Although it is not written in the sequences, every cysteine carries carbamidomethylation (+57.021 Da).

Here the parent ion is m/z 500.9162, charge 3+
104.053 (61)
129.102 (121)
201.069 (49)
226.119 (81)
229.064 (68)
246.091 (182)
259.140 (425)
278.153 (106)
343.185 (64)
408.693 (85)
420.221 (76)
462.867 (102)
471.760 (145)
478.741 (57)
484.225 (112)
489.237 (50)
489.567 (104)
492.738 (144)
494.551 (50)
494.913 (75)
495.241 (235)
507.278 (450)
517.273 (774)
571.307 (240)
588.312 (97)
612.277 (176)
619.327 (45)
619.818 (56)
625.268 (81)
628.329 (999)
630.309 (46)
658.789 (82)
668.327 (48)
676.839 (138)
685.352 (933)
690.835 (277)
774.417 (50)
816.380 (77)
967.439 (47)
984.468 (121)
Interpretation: MNNQARTPAPSSAR
P(correct): 99%
Monoisotopic mass: 1499.7263 Da
Matched intensity: 66%
Neutral mass: 1499.727 Da
Residues whose order the peaks leave open: M1-N2, R6-T7, S11-R14
Fragment assignments: 628.329 -> y12^2+, 517.273 -> y5, 507.278 -> y10^2+, 259.140 -> y5^2+, 571.307 -> y11^2+, 495.241 -> precursor-NH3^3+, 246.091 -> b2, 471.760 -> y9^2+, 492.738 -> b9^2+, 676.839 -> y13-NH3^2+, 984.468 -> b9, 484.225 -> b9-NH3^2+, 588.312 -> y6, 408.693 -> b7^2+, 816.380 -> b7, 420.221 -> y4, 494.913 -> precursor-H2O^3+, 229.064 -> b2-NH3, 343.185 -> y7^2+, 104.053 -> immonium M, 619.818 -> y12-NH3^2+, 967.439 -> b9-NH3, 619.327 -> y12-H2O^2+

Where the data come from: Sample details: run type: standard. The fragments were produced by HCD. The peptides are synthetic standards.